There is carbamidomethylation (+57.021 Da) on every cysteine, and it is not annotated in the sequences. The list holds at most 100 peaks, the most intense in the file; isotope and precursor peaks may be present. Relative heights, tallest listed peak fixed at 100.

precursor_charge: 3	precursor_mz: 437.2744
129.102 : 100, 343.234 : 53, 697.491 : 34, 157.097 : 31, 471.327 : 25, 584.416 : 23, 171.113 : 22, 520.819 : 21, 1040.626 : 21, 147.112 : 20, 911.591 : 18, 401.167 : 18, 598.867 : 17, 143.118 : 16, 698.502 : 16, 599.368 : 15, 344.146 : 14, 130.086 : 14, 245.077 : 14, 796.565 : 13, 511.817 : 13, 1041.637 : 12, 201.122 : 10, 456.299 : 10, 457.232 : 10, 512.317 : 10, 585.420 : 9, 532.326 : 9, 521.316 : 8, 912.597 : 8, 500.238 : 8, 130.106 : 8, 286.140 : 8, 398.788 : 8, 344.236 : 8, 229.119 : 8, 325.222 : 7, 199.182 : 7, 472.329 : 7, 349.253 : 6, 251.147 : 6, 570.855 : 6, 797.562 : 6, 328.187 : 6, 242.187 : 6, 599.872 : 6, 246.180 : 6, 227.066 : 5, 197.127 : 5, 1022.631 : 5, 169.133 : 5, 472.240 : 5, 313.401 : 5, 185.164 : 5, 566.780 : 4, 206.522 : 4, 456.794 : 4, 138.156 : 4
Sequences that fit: {"LGVEDVLLKPVK": "firm, 99%"}
Calculated monoisotopic mass: 1308.8017 Da | Precursor error: -0.2 ppm | Bonds covered: 11 of 11 | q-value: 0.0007 | Protein match: Regulator of RpoS (rssB, P0AEV2) | Residues: 100-111 | Protein's organism: Escherichia coli | Order not shown by the fragments: none
Fragment assignments:
129.10 → y1-H2O+
130.09 → y1-NH3+
130.11 → y1-H2O+ iso1
143.12 → a2+
147.11 → y1+
157.10 → int. GV
169.13 → int. PV-CO
171.11 → b2+
197.13 → int. PV
201.12 → int. VE-CO
227.07 → int. ED-H2O
229.12 → int. VE
242.19 → a3+
245.08 → int. ED
246.18 → y2+
286.14 → int. GVE
325.22 → y3-H2O+
328.19 → int. DVL
343.23 → y3+
344.15 → int. VED
344.24 → y3+ iso1
349.25 → y6++
398.79 → y7++
401.17 → int. GVED
456.30 → y8++
457.23 → int. EDVL
471.33 → y4+
472.33 → y4+ iso1
511.82 → y9-H2O++
512.32 → y9-H2O++ iso1
520.82 → y9++
521.32 → y9++ iso1
584.42 → y5+
585.42 → y5+ iso1
598.87 → y11++
599.37 → y11++ iso1
599.87 → y11++ iso2
697.49 → y6+
796.57 → y7+
797.56 → y7+ iso1
911.59 → y8+
912.60 → y8+ iso1
1022.63 → y9-H2O+
1040.63 → y9+
1041.64 → y9+ iso1

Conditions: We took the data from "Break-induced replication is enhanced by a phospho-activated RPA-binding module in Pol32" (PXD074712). Organisms in this study: Escherichia coli and Saccharomyces cerevisiae. Trx-Pol32 RBM kinase reactions were reduced with TCEP, alkylated with iodoacetamide, desalted, digested with trypsin, cleaned up on C18, with optional TiO2 phosphopeptide enrichment. nanoLC on PepMap Neo C18, Orbitrap Exploris 480 with FAIMS, DDA HCD. Recorded for this sample: material: recombinant Trx-Pol32 RBM (aa 248-264) fusion protein expressed in E. coli; treatment: in vitro kinase reaction with TAP-tagged Rim11. Proteolysis: trypsin. Note that the data were acquired on Orbitrap Exploris 480 with HCD fragmentation.